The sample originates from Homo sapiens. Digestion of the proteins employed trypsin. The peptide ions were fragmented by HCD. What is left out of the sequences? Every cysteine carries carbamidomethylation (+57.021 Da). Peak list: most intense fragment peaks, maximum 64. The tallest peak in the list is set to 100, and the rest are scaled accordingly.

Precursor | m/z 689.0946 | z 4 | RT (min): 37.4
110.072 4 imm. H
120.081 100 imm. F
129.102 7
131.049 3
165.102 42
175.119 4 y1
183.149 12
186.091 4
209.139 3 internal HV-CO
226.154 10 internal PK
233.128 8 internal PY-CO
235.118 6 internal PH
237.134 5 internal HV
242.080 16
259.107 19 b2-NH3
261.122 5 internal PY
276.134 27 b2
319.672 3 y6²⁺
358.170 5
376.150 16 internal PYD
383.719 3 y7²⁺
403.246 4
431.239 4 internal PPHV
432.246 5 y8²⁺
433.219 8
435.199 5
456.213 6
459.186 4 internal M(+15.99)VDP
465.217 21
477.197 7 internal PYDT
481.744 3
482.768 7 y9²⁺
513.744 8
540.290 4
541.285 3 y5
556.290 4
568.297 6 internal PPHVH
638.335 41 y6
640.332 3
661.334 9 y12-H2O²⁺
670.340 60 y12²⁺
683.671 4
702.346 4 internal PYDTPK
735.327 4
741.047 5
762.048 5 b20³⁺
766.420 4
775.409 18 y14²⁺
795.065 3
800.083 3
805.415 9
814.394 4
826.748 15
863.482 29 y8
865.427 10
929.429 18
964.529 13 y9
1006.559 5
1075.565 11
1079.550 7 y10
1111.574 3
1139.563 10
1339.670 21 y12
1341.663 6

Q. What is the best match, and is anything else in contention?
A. FQPPHVHM(+15.99)VDPIPYDTPKPAGHTR, probability 0.99

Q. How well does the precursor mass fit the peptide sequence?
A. Calc. m/z 689.0959, error -1.8 ppm.

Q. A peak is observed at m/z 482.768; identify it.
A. The ion y9²⁺ accounts for m/z 482.768: the last 9 residues (TPKPAGHTR), charge 2+.

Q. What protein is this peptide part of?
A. Metallophosphoesterase MPPED2 (MPPED2, Q15777), residues 36 to 59.